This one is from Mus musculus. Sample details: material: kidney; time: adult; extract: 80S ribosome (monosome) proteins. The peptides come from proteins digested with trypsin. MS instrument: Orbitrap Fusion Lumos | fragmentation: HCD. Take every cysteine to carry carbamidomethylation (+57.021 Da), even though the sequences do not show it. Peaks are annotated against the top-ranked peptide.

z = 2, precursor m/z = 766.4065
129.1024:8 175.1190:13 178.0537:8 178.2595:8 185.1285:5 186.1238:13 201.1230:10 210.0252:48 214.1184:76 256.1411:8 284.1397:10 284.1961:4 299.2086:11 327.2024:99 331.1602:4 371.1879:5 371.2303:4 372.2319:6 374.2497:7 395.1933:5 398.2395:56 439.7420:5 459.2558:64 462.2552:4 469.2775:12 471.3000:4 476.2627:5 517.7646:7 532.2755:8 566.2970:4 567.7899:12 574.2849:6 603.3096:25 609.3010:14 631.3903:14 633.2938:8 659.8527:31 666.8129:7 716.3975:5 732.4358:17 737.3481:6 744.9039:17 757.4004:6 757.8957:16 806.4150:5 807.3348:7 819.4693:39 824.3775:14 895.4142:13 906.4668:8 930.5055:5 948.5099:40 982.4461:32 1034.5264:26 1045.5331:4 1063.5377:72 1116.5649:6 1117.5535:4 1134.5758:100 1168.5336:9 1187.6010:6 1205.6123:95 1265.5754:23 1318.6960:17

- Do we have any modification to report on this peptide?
  Yes: carbamylation on the N-terminus.

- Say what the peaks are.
  175.1190 is y1, 185.1285 is int(LA), 186.1238 is a2, 201.1230 is int(SI), 214.1184 is b2, 299.2086 is a3, 327.2024 is b3, 374.2497 is y3, 398.2395 is b4, 469.2775 is b5, 532.2755 is y10^2+, 566.2970 is b6-H2O, 567.7899 is y11^2+, 603.3096 is y12^2+, 631.3903 is y6, 659.8527 is y13^2+, 716.3975 is y14^2+, 732.4358 is y7, 757.4004 is precursor-H2O^2+, 757.8957 is precursor-NH3^2+, 819.4693 is y8, 930.5055 is y9-H2O, 948.5099 is y9, 1045.5331 is y10-H2O, 1063.5377 is y10, 1116.5649 is y11-H2O, 1117.5535 is y11-NH3, 1134.5758 is y11, 1187.6010 is y12-H2O, 1205.6123 is y12, 1318.6960 is y13

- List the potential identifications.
  [+43.0058]-GILAADESTGSIAKR - 90%